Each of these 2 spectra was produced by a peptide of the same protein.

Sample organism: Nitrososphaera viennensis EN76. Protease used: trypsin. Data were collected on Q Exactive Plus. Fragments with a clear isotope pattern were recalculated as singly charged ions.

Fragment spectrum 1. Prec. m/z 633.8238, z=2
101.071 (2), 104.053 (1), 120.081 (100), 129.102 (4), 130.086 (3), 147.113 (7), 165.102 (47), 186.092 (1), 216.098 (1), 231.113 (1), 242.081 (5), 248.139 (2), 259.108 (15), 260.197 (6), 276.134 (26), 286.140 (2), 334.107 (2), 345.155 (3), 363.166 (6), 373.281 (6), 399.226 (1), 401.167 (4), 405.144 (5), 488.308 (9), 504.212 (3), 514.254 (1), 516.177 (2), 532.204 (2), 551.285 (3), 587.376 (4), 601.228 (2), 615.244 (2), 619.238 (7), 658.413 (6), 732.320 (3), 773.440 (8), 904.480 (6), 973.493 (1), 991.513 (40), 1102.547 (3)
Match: FQSMDAVDILK (confidence 0.99)
Marked peaks: 101.071 = Q immonium; 104.053 = M immonium; 120.081 = F immonium; 129.102 = y1-H2O; 130.086 = y1-NH3; 147.113 = y1; 216.098 = int(QS); 248.139 = a2; 259.108 = b2-NH3; 260.197 = y2; 276.134 = b2; 286.140 = int(DAV); 334.107 = int(SMD); 345.155 = b3-H2O; 363.166 = b3; 373.281 = y3; 399.226 = int(AVDI); 401.167 = int(DAVD); 405.144 = int(SMDA); 488.308 = y4; 551.285 = y10-H2O++; 587.376 = y5; 658.413 = y6; 773.440 = y7; 904.480 = y8; 973.493 = y9-H2O; 991.513 = y9; 1102.547 = y10-NH3

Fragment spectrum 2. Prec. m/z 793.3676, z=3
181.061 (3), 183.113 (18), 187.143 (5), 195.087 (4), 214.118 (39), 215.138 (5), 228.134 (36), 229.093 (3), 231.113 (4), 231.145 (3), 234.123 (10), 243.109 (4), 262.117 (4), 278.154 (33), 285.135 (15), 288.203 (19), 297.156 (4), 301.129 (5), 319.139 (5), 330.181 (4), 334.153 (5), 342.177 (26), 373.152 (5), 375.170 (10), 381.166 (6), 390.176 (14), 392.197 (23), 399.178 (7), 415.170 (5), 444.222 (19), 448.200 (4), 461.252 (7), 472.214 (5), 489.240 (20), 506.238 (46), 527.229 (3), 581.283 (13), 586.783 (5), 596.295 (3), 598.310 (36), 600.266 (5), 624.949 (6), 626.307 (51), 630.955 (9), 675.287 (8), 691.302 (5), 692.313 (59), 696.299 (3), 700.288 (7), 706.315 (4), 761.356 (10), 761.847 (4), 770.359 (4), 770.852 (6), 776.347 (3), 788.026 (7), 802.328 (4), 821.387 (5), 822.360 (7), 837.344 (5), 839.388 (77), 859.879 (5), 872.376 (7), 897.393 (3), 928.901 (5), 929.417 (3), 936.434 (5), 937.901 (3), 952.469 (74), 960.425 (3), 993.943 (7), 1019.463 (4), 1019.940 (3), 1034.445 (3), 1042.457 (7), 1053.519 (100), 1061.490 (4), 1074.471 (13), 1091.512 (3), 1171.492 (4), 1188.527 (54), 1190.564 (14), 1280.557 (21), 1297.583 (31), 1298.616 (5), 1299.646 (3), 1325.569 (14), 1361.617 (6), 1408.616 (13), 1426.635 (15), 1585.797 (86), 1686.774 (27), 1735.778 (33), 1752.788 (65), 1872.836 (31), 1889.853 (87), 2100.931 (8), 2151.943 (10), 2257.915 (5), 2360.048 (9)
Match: GAVNFHGGGYNNHTLFWNNMK (confidence 0.99)
Marked peaks: 187.143 = int(TL-CO); 195.087 = int(HG); 214.118 = int(VN); 215.138 = int(TL); 228.134 = b3; 229.093 = int(NN); 234.123 = int(NF-CO); 262.117 = int(NF); 278.154 = y2; 285.135 = int(FH); 301.129 = int(WN); 334.153 = int(FW); 342.177 = b4; 375.170 = y3-NH3; 390.176 = b9-H2O++; 392.197 = y3; 399.178 = int(NFH); 415.170 = int(WNN); 448.200 = int(FWN); 461.252 = a5; 472.214 = b5-NH3; 489.240 = b5; 506.238 = y4; 586.783 = y9-H2O++; 598.310 = a6; 626.307 = b6; 675.287 = y5-NH3; 692.313 = y5; 761.356 = b15-H2O++; 761.847 = b15-NH3++; 770.359 = b15++; 822.360 = y6-NH3; 839.388 = y6; 936.434 = y16-H2O++; 952.469 = y7; 960.425 = b10; 993.943 = b18++; 1042.457 = b19-NH3++; 1053.519 = y8; 1074.471 = b11; 1171.492 = b12-NH3; 1188.527 = b12; 1190.564 = y9; 1297.583 = a13; 1325.569 = b13; 1408.616 = b14-H2O; 1426.635 = b14; 1686.774 = b16; 1735.778 = y15-NH3; 1752.788 = y15; 1872.836 = b17; 1889.853 = y16; 2100.931 = b19

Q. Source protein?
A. Superoxide dismutase (sodA, A0A060HP82).

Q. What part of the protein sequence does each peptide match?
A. FQSMDAVDILK (59-69), GAVNFHGGGYNNHTLFWNNMK (80-100).

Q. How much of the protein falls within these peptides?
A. Sequence coverage is 15% (32 of 215 residues).